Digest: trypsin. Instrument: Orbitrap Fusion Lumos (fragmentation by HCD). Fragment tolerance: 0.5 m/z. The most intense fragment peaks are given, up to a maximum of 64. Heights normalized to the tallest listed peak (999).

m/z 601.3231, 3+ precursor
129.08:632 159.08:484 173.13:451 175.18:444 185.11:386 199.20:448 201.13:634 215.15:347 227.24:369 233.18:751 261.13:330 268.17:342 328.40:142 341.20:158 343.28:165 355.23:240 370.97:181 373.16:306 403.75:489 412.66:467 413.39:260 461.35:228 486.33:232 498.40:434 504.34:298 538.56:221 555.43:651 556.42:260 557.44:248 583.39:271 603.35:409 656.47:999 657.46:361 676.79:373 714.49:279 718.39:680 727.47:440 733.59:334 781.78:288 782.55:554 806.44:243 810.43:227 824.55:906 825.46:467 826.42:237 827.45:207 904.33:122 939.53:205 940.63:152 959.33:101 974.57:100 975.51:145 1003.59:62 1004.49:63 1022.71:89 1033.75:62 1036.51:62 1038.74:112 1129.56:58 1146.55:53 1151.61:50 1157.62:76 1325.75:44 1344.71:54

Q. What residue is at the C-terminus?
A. Arginine, written R.

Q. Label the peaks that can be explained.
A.
y1	175.18
y4	498.40
y5	555.43
y6	656.47
y7	727.47
y8	824.55
y8 2+	412.66
y9	939.53
y10	1038.74
b2	261.13
b10 2+	538.56
b11	1146.55
y9-H2O 2+	461.35
y11-H2O	1151.61
y13-H2O	1325.75
a2	233.18
y5 isotope	556.42
y6 isotope	657.46
y8 isotope	825.46
y9 isotope	940.63

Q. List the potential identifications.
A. LFPTSSMVDPATGPLLR
Confidence: secure
Alternative assignments: none

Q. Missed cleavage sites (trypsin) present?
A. None.